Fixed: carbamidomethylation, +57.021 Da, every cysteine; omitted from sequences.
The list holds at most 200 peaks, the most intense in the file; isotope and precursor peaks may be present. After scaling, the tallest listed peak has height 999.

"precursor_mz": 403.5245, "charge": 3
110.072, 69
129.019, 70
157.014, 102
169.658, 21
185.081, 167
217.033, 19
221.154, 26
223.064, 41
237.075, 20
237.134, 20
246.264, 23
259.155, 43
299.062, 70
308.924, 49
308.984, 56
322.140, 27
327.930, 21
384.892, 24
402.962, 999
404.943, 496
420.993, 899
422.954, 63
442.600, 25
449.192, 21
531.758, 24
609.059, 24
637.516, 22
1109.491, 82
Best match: VHTEVGHNCR, 90%
Mods: only the fixed ones
Calculated mass: 1207.5516 Da
Intensity explained: 6%
Backbone bonds with an ion: 4 of 9
Peak annotations: 449.192 is y(3)+, 322.140 is y(5)++, 1109.491 is y(9)+, 237.134 is b(2)+, 110.072 is imm(H)

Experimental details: Sample from Pseudomonas aeruginosa BWHPSA046. The digestion used trypsin. Instrument used: Q Exactive Plus. These are deconvoluted peaks, so an ion of higher charge, the precursor included, can appear at its 1+ m/z.